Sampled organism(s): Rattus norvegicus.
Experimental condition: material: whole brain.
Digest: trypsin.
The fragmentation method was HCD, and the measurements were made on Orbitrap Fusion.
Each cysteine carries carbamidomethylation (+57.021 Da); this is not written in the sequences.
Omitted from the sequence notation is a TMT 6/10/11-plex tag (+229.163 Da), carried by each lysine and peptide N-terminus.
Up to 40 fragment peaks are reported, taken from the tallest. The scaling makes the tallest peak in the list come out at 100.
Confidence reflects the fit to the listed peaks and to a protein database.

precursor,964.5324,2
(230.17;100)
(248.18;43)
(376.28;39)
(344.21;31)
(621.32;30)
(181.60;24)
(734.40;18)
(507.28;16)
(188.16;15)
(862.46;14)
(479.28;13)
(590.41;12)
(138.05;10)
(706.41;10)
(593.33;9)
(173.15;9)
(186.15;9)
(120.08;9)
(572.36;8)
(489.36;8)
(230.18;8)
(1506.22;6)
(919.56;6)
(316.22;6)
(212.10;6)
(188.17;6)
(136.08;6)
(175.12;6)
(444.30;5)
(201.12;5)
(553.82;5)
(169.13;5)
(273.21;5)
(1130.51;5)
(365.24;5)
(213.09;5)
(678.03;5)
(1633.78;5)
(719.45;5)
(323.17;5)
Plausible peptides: {"NYNLQM[Oxidation]SLETLK": 0.99}
Calculated monoisotopic mass: 1927.0490 Da
Error: +0.6 ppm
Matched intensity: 60%
Bonds covered: 10 of 11
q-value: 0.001
Organism: Rattus norvegicus
What each peak is: y(1) 376.28 | y(2) 489.36 | y(3) 590.41 | y(4) 719.45 | y(6) 919.56 | b(1) 344.21 | b(2) 507.28 | b(3) 621.32 | b(4) 734.40 | b(5) 862.46 | a(1) 316.22 | a(2) 479.28 | a(3) 593.33 | a(4) 706.41 | Y immonium 136.08 | whole tag 230.17